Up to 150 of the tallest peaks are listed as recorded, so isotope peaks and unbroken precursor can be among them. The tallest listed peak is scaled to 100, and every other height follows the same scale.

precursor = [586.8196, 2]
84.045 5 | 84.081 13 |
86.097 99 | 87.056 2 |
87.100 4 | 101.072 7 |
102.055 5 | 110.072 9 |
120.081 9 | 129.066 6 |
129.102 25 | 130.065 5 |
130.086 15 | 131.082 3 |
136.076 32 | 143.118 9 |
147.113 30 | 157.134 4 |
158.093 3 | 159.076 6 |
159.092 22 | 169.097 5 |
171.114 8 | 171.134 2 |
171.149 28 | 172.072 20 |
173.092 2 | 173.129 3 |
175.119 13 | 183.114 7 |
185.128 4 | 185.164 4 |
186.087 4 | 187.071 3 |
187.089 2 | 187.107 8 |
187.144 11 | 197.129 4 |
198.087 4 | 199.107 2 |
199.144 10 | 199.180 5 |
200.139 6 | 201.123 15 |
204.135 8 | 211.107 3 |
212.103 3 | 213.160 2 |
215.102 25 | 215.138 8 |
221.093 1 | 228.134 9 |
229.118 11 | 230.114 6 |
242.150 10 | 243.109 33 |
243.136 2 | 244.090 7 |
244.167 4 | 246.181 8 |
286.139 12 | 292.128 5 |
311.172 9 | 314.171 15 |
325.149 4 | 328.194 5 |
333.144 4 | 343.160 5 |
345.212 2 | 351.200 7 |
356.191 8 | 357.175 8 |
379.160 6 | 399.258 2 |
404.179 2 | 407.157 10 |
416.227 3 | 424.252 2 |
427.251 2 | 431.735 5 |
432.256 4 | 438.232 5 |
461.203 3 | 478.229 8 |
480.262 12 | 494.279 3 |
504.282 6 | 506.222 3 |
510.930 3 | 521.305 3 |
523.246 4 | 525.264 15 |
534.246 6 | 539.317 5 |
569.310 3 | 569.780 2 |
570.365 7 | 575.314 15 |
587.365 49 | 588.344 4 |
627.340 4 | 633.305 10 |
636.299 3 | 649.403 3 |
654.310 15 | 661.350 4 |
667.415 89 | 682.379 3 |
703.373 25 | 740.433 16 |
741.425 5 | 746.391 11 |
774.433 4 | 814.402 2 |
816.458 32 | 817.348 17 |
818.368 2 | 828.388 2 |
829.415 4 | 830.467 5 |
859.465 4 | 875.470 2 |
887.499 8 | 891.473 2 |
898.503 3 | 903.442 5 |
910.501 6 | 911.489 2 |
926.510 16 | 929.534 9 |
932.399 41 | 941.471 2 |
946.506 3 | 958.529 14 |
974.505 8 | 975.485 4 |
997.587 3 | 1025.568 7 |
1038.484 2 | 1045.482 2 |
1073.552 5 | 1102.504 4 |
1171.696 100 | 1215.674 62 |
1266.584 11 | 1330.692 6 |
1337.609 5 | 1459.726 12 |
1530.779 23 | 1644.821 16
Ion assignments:
* 84.08 = imm K-NH3
* 86.10 = imm L/I
* 87.10 = imm L/I isotope
* 129.10 = y1-H2O
* 130.09 = y1-NH3
* 136.08 = imm Y
* 147.11 = y1
* 187.11 = a2
* 215.10 = b2
* 228.13 = int(GIG)
* 246.18 = y2
* 286.14 = b3
* 292.13 = int(AGY)
* 325.15 = b4-H2O
* 343.16 = b4
* 399.26 = y4-NH3
* 407.16 = int(DAGY)
* 424.25 = int(PGIGV)
* 478.23 = a5
* 506.22 = b5
* 521.31 = int(PPGIGV)
* 570.37 = y6
* 667.42 = y7
* 830.47 = y8
* 887.50 = y9
* 958.53 = y10
* 1073.55 = y11
Assignment: VDAGYPPGIGVK
Confidence: 99%
Mods: none; Theoretical neutral mass: 1171.6237 Da; Precursor error: +0.8 ppm; Order not shown by the fragments: P7-G10

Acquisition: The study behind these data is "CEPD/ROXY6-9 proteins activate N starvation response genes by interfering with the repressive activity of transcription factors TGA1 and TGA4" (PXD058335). The sample derives from Arabidopsis thaliana. Sample details: strain: Col-0; material: root; treatment: biotin 150 µM, 1 h; extract: streptavidin pull-down of biotinylated proteins. The protease here was trypsin. The instrument used was Q Exactive HF. These are deconvoluted peaks, so an ion of higher charge, the precursor included, can appear at its 1+ m/z.